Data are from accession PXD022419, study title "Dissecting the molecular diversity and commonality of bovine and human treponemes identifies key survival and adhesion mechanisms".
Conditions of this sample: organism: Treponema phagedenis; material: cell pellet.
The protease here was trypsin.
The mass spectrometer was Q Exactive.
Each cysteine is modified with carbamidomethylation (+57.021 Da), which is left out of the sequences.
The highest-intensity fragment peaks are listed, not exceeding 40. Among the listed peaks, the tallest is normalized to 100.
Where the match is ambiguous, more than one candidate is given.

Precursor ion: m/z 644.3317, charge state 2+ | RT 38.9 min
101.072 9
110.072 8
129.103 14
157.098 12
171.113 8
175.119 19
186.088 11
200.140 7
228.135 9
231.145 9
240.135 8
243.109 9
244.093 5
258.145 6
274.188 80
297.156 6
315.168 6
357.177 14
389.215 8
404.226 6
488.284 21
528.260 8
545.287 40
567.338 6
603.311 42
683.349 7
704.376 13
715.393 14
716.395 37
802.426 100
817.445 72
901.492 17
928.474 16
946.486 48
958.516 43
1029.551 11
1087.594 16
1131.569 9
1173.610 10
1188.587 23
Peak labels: 175.119 y1; 274.188 y2; 389.215 y3; 488.284 y4; 603.311 y5; 716.395 y6; 817.445 y7; 946.486 y8; 1131.569 y10; 1188.587 y11; 157.098 b2; 928.474 y8-H2O; 129.103 a2; 186.088 int. GQ; 243.109 int. GGQ; 101.072 imm Q
Interpretation: VGGQETIDVDVR, almost certain, 99%
Modifications: none | Monoisotopic mass: 1286.6466 Da | Explained intensity: 53% | Backbone bonds with an ion: 10 of 11 | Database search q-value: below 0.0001 | Observed mass: 1286.649 Da | Stretches of unproven order: G3-Q4